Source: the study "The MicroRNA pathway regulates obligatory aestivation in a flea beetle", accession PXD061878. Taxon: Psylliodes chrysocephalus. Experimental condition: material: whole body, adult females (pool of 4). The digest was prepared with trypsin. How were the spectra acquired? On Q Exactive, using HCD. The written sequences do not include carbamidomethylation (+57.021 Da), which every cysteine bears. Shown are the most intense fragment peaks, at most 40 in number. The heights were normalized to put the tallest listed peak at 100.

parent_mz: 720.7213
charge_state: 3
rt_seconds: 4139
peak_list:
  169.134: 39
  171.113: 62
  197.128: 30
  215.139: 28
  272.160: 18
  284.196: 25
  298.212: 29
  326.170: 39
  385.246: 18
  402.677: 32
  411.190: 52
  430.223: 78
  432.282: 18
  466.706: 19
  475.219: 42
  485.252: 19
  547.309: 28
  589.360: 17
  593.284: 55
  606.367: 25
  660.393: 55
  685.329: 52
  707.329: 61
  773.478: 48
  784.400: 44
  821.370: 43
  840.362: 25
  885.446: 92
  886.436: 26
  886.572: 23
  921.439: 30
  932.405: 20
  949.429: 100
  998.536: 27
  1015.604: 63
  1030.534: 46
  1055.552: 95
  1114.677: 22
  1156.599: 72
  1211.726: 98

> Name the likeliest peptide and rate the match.
RCIYNNQPVELLLDLTAK, probability 99%

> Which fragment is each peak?
PV-CO internal 169.134 | PV internal 197.128 | LT internal 215.139 | PVE internal 326.170 | b6-NH3^2 402.677 | b6^2 411.190 | b3 430.223 | y4 432.282 | b7-NH3^2 466.706 | b7^2 475.219 | y5 547.309 | b4 593.284 | y11^2 606.367 | y6 660.393 | b5 707.329 | y7 773.478 | b6 821.370 | a7 921.439 | b7-NH3 932.405 | b7 949.429 | y9 1015.604 | y10 1114.677 | y11 1211.726

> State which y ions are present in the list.
y4, y5, y6, y7, y9, y10 and y11.

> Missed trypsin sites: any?
1 found, after R1.

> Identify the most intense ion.
That peak, m/z 949.429, is b7: the first 7 residues (RCIYNNQ), charge 1+.

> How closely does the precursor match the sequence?
Computed m/z 720.7209, giving +0.6 ppm error.